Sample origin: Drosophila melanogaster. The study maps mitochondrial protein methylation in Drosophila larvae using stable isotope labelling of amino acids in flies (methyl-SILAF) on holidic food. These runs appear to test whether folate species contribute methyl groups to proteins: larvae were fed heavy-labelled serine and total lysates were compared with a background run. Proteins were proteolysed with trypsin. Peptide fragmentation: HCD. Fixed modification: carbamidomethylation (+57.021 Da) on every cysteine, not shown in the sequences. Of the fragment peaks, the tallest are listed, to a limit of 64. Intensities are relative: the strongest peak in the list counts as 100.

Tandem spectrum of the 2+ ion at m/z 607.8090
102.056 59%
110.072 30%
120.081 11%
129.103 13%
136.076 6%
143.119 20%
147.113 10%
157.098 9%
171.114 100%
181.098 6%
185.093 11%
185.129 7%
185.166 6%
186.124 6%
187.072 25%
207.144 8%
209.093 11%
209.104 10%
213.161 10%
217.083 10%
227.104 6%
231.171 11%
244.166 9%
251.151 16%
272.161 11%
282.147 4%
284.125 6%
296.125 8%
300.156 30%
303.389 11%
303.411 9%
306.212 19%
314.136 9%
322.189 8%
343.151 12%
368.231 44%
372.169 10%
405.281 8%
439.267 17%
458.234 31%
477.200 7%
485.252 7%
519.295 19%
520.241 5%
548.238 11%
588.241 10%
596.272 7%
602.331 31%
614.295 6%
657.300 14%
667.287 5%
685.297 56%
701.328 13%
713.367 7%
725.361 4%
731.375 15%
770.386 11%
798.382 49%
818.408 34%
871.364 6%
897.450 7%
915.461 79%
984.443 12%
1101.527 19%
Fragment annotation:
- 231.171: y2
- 368.231: y3
- 439.267: y4
- 602.331: y5
- 731.375: y6
- 818.408: y7
- 915.461: y8
- 458.234: y8++
- 1101.527: y10
- 171.114: b2
- 300.156: b3
- 984.443: b9
- 213.161: y2-H2O
- 713.367: y6-H2O
- 897.450: y8-H2O
- 282.147: b3-H2O
- 143.119: a2
- 272.161: a3
- 157.098: int PS-CO
- 185.093: int PS
- 187.072: int GE
- 209.093: int EP-H2O
- 209.104: int AH
- 217.083: int SE
- 227.104: int EP
- 251.151: int HL
- 284.125: int GEP
- 296.125: int EPS-H2O
- 314.136: int EPS
- 322.189: int AHL
- 372.169: int YAH
- 477.200: int PSEY
- 485.252: int YAHL
- 548.238: int PSEYA
- 685.297: int PSEYAH
- 102.056: imm(E)
- 110.072: imm(H)
- 136.076: imm(Y)
Best hit: LGEPSEYAHLV - confident
Formula: C55H83N13O18
Theoretical neutral mass: 1213.5979 Da
Intensity explained: 74%
Bond coverage: 9 of 10
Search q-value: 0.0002
Protein match: 3-hydroxyacyl-CoA dehydrogenase type-2 (scu, O18404)
Order not shown by the fragments: L10-V11